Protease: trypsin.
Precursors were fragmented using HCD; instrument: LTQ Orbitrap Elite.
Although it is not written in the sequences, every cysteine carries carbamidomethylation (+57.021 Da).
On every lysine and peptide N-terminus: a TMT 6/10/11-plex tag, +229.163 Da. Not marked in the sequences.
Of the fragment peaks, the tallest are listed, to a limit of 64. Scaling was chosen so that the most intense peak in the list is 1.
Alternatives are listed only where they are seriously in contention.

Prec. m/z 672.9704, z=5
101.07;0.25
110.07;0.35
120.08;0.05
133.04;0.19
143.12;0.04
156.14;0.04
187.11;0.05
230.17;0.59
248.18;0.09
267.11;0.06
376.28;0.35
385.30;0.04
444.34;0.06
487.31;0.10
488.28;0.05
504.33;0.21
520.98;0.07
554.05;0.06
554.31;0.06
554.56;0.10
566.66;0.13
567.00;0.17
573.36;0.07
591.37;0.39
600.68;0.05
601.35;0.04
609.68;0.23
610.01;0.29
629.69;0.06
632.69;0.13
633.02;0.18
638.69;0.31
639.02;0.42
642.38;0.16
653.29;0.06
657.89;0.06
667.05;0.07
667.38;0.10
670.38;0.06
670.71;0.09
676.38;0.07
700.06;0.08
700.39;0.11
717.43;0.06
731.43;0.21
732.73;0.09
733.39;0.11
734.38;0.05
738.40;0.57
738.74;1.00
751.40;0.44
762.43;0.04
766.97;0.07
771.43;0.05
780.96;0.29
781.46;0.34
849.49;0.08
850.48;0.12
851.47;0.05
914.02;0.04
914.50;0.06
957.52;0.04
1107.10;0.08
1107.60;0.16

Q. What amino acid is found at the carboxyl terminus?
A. K (lysine).

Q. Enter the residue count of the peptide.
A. The peptide is 23 residues long.

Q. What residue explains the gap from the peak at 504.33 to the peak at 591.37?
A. The residue matching the gap of 87.04 is serine (S), residue mass 87.03.

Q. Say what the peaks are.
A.
101.07  immonium Q
110.07  immonium H
120.08  immonium F
133.04  immonium C(cam)
230.17  whole tag
267.11  internal HE
376.28  y1+
487.31  y2-NH3+
504.33  y2+
520.98  b9+++
566.66  b10+++
567.00  b10+++ isotope
573.36  y3-H2O+
591.37  y3+
609.68  b11+++
610.01  b11+++ isotope
638.69  b12+++
639.02  b12+++ isotope
657.89  b7++
676.38  b13+++
700.06  b14+++
700.39  b14+++ isotope
731.43  b8++
733.39  y4-H2O+
734.38  y4-NH3+
738.40  b15+++
738.74  b15+++ isotope
751.40  y4+
771.43  b16+++
780.96  b9++
781.46  b9++ isotope
849.49  b10++
914.02  b11++
957.52  b12++
1107.10  b15++
1107.60  b15++ isotope

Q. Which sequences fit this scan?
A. RCKPVNTFVHESLADVQAVCSQK, 99%

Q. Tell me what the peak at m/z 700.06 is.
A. m/z 700.06 represents b14+++, namely the first 14 residues (RCKPVNTFVHESLA), charge 3+.